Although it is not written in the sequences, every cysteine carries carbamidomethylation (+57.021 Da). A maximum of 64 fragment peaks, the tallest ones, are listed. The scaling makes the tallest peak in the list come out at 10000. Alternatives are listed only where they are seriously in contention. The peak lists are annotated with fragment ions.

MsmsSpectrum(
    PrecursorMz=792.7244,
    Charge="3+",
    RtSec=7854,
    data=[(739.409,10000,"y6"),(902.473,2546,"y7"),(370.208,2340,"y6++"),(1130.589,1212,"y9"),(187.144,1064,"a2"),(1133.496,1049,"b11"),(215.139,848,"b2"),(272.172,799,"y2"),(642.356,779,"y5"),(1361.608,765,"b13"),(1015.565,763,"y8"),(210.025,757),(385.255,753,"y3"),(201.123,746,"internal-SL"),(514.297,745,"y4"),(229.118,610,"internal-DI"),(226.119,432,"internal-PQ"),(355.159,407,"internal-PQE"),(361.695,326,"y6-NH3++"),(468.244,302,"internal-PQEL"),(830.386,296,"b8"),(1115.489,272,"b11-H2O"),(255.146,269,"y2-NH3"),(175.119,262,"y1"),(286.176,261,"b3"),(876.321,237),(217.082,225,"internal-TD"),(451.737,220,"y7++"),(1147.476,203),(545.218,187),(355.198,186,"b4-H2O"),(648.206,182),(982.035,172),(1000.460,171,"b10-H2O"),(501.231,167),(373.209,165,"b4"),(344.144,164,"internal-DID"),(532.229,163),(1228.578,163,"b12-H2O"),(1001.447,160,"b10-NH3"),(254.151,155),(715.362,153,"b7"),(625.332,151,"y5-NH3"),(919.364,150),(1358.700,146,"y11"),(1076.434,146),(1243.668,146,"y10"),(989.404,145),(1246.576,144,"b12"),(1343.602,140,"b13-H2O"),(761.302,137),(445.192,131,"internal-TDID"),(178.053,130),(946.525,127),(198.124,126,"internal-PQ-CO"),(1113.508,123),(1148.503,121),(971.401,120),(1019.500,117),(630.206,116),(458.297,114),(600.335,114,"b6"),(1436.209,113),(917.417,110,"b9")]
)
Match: TLASLNDDSTDIDLYPQELPR - 99%
Explained intensity: 89% | Bonds covered: 18 of 20

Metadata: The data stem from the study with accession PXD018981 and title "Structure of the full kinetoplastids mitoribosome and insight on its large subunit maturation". Organisms in this study: Leishmania tarentolae and Trypanosoma cruzi cruzi. Proteins were proteolysed with trypsin. Acquired on Q Exactive.